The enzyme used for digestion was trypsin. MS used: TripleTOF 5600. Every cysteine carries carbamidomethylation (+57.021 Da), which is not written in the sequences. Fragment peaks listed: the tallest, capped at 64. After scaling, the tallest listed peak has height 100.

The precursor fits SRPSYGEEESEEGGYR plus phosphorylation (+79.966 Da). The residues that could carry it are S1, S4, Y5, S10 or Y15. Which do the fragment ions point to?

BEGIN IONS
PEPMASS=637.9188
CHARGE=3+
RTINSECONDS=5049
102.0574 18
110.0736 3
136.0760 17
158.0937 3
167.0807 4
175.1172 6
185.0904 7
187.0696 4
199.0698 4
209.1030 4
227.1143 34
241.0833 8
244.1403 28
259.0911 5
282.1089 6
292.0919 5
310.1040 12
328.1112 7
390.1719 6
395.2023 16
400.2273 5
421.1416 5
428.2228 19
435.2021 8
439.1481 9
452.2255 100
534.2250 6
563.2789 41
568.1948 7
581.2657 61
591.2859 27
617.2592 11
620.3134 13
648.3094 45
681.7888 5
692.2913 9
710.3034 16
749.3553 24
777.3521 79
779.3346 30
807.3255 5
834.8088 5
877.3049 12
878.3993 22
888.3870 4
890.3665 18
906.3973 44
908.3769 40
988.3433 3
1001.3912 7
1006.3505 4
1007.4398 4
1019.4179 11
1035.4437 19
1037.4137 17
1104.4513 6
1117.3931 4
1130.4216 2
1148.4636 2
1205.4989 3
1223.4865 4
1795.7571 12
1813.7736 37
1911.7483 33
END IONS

Modification site S10, peptide SRPSYGEEES(ph)EEGGYR. What is seen for b6 at 648.3094, b7 at 777.3521 and b8 at 906.3973 fits S10 and does not fit Y5. The fragment evidence, y3 at 395.2023, y4 at 452.2255 and y5 at 581.2657, agrees with S10 but not with Y15. b6 at 648.3094, b7 at 777.3521 and b8 at 906.3973: consistent with S10, not with S4.

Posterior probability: 99%
Assignments:
452.2255	y4
777.3521	b7
581.2657	y5
648.3094	b6
906.3973	b8
908.3769	y8-H3PO4
227.1143	b2-NH3
779.3346	y7-H3PO4
244.1403	b2
591.2859	b5
749.3553	a7
878.3993	a8
1035.4437	b9
428.2228	b4
1037.4137	y9-H3PO4
136.0760	imm(Y)
395.2023	y3
710.3034	y6
620.3134	a6
877.3049	y7
617.2592	b11-H3PO4++
692.2913	y6-H2O
435.2021	y4-NH3
241.0833	internal EE-H2O
568.1948	y9++
185.0904	internal PS
1104.4513	b10-H3PO4
390.1719	y7-H3PO4++
175.1172	y1
259.0911	internal EE
400.2273	a4
834.8088	y14++
187.0696	internal GE
888.3870	b8-H2O
1223.4865	y11-H3PO4
1007.4398	a9
1006.3505	y8
1117.3931	y9-H2O
167.0807	internal PS-H2O
158.0937	y1-NH3
988.3433	y8-H2O